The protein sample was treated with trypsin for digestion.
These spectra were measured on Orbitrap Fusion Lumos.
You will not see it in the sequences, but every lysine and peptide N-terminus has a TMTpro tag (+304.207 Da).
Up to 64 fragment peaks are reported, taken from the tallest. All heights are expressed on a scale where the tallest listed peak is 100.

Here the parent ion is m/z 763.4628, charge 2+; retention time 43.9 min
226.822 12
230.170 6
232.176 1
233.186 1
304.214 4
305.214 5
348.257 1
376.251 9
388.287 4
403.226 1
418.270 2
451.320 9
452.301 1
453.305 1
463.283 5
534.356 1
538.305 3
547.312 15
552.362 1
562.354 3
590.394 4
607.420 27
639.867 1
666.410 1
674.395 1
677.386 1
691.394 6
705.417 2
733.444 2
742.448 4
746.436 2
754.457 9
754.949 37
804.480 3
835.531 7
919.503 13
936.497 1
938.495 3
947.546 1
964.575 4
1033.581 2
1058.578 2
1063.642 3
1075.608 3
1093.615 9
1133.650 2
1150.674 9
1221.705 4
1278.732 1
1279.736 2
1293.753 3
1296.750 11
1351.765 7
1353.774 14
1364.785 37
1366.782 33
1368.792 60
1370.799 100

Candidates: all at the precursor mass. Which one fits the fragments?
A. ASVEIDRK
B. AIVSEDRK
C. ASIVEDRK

A fits best. Count the b and y ions that match: 15 for A, 8 for B and 10 for C.

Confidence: 0.99
Peak labels:
- prec-17^2, 754.949
- y_2, 607.420
- b_6, 919.503
- y_1, 451.320
- y_7, 1150.674
- prec-18^2, 754.457
- b_1, 376.251
- y_4, 835.531
- b_4, 691.394
- tag ion, 305.214
- b_2, 463.283
- y_2-17, 590.394
- y_5, 964.575
- b_7^2, 538.305
- b_7, 1075.608
- y_6, 1063.642
- b_5, 804.480
- b_3, 562.354
- y_7-17, 1133.650
- y_3-17, 705.417
- b_7-17, 1058.578
- y_4^2, 418.270
- a_1, 348.257
- a_3, 534.356
- y_5-17, 947.546